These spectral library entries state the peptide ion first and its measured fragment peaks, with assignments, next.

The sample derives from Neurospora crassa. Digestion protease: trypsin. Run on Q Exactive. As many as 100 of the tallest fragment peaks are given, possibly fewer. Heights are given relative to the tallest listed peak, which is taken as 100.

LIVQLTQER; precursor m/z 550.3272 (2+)
<101.071, 2> <immonium Q>;
<110.072, 6>;
<117.103, 10>;
<120.081, 2>;
<129.102, 5>;
<136.076, 3>;
<147.112, 2>;
<157.134, 2>;
<158.092, 3> <y1-NH3>;
<175.119, 26> <y1>;
<185.128, 1>;
<185.165, 6> <int(IV-CO)>;
<194.081, 1>;
<197.128, 2>;
<199.180, 100> <a2>;
<201.123, 1>;
<211.108, 3>;
<212.102, 1> <int(TQ-H2O)>;
<213.159, 2> <int(IV)>;
<214.156, 2> <int(QL-CO)>;
<227.102, 1>;
<227.175, 48> <b2>;
<228.134, 21> <int(VQ)>;
<230.113, 3> <int(TQ)>;
<242.149, 2> <int(QL)>;
<287.134, 2> <y2-NH3>;
<288.094, 1>;
<304.161, 2> <y2>;
<325.185, 2>;
<326.173, 1>;
<326.244, 2> <b3>;
<341.217, 5> <int(IVQ)>;
<370.195, 2>;
<378.702, 7> <y6-H2O 2+>;
<397.181, 1>;
<398.163, 1>;
<415.192, 5> <y3-NH3>;
<422.448, 1>;
<429.542, 1>;
<432.218, 6> <y3>;
<442.263, 1> <int(VQLT)>;
<454.231, 1>;
<516.241, 3> <y4-NH3>;
<533.268, 31> <y4>;
<582.281, 1>;
<611.308, 1>;
<619.064, 1>;
<628.333, 1>;
<629.318, 4> <y5-NH3>;
<646.352, 60> <y5>;
<714.353, 2>;
<756.392, 7> <y6-H2O>;
<757.385, 22> <y6-NH3>;
<774.410, 46> <y6>;
<829.441, 2>;
<855.459, 2> <y7-H2O>;
<866.451, 1>;
<873.477, 77> <y7>;
<875.467, 5>;
<986.549, 3>;
<1107.101, 2>
Confidence: almost certain, 99%

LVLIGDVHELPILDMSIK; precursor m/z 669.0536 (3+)
<101.071, 7>;
<102.056, 10> <immonium E>;
<104.053, 30> <immonium M>;
<110.072, 30> <immonium H>;
<116.071, 6>;
<120.081, 39>;
<129.102, 26> <y1-H2O>;
<130.065, 11>;
<130.086, 12> <y1-NH3>;
<136.076, 26>;
<141.102, 6>;
<143.118, 5>;
<147.113, 20> <y1>;
<155.081, 5>;
<155.118, 6>;
<157.133, 5>;
<159.092, 12>;
<159.113, 5>;
<169.133, 4>;
<170.060, 4>;
<171.091, 5>;
<173.129, 10>;
<175.119, 19>;
<183.113, 5>;
<183.149, 10>;
<184.073, 27>;
<185.129, 4>;
<185.165, 100> <a2>;
<187.107, 5>;
<197.129, 6>;
<199.180, 23>;
<200.139, 13>;
<201.123, 26>;
<211.145, 9>;
<213.160, 53> <b2>;
<215.102, 4>;
<215.139, 8>;
<217.137, 6>;
<226.118, 5>;
<227.175, 8>;
<228.134, 6>;
<229.118, 9>;
<233.164, 5>;
<237.136, 8>;
<242.150, 5>;
<243.133, 8>;
<245.130, 4>;
<255.146, 13>;
<260.196, 9> <y2>;
<267.108, 9>;
<272.171, 17>;
<283.139, 8>;
<286.139, 5> <int(IGD)>;
<288.202, 4>;
<298.140, 6>;
<324.227, 5> <int(LPI)>;
<326.243, 8> <b3>;
<347.228, 7> <y3>;
<362.181, 6> <int(HEL-H2O)>;
<366.175, 7> <int(VHE)>;
<371.106, 11>;
<380.193, 4> <int(HEL)>;
<409.181, 6> <int(GDVH)>;
<439.256, 12> <int(PILD)>;
<473.248, 7>;
<478.269, 15> <y4>;
<479.263, 6> <int(VHEL)>;
<522.266, 4>;
<530.267, 31>;
<538.225, 10>;
<559.213, 12>;
<593.293, 5> <y5>;
<601.303, 31>;
<635.345, 5>;
<648.347, 6> <y11 2+>;
<650.355, 5>;
<651.307, 15>;
<672.295, 5>;
<692.404, 5>;
<693.378, 5>;
<706.380, 9> <y6>;
<712.336, 4>;
<730.346, 28>;
<736.391, 4>;
<764.394, 17>;
<807.425, 4>;
<840.449, 5> <y15 2+>;
<843.429, 13>;
<877.479, 11>;
<904.399, 6>;
<908.482, 6>;
<916.518, 30> <y8>;
<918.509, 6>;
<974.489, 4>;
<1025.636, 4>;
<1029.608, 13> <y9>;
<1030.591, 6>;
<1108.586, 5>;
<1158.648, 10> <y10>;
<1295.680, 5> <y11>
Confidence: almost certain, 99%

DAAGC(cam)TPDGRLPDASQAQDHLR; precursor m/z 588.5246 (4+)
<101.071, 15> <immonium Q>;
<102.055, 5>;
<110.071, 9> <immonium H>;
<115.087, 4>;
<125.071, 4>;
<129.066, 5>;
<129.102, 13>;
<133.043, 23> <immonium C(cam)>;
<136.076, 12>;
<141.066, 18>;
<143.082, 8>;
<143.118, 84>;
<147.112, 5>;
<159.076, 100> <a2>;
<171.077, 16>;
<171.113, 71>;
<175.119, 39> <y1>;
<182.093, 3>;
<185.165, 4>;
<187.071, 93> <b2>;
<187.145, 4>;
<189.069, 4>;
<198.087, 5>;
<200.103, 4> <int(AAG)>;
<201.033, 4>;
<207.112, 13>;
<213.087, 9>;
<213.159, 4>;
<215.139, 33>;
<218.059, 14>;
<228.098, 25>;
<234.090, 10>;
<235.107, 10>;
<239.175, 10>;
<243.134, 42>;
<258.108, 17> <b3>;
<258.143, 5>;
<276.154, 12>;
<281.122, 3>;
<284.196, 21>;
<285.195, 5>;
<288.202, 15> <y2>;
<289.096, 13> <int(AGC(cam))>;
<299.134, 10>;
<314.170, 15>;
<352.677, 11>;
<370.196, 11> <y6 2+>;
<389.239, 4>;
<413.241, 3>;
<416.258, 9>;
<425.262, 44> <y3>;
<425.713, 3> <y7-NH3 2+>;
<451.219, 4>;
<476.270, 5>;
<477.739, 4> <y8 2+>;
<522.271, 3> <y4-H2O>;
<527.304, 3>;
<539.290, 13> <int(PDGRL)>;
<540.290, 21> <y4>;
<544.319, 25>;
<563.302, 9>;
<592.629, 8> <y16 3+>;
<620.323, 46>;
<626.646, 4>;
<668.346, 25> <y5>;
<687.323, 4>;
<691.360, 49>;
<704.350, 81>;
<722.356, 4>;
<739.385, 30> <y6>;
<751.366, 12>;
<762.398, 86>;
<773.397, 3> <y14-H2O 2+>;
<773.887, 5> <y14-NH3 2+>;
<782.401, 32> <y14 2+>;
<817.434, 47>;
<822.412, 4>;
<828.348, 7>;
<831.405, 4> <y15-NH3 2+>;
<839.921, 15> <y15 2+>;
<840.412, 4>;
<846.353, 8>;
<850.419, 4> <y7-NH3>;
<867.433, 4> <y7>;
<873.428, 8>;
<879.431, 4> <y16-H2O 2+>;
<879.925, 12> <y16-NH3 2+>;
<888.442, 53> <y16 2+>;
<891.436, 52>;
<909.428, 4>;
<916.488, 5>;
<938.953, 13> <y17 2+>;
<945.414, 4>;
<954.466, 11> <y8>;
<1004.522, 41>;
<1025.493, 9>;
<1140.520, 5> <y10>;
<1237.578, 5> <y11>;
<1351.629, 4>;
<1352.610, 8>
Confidence: almost certain, 99%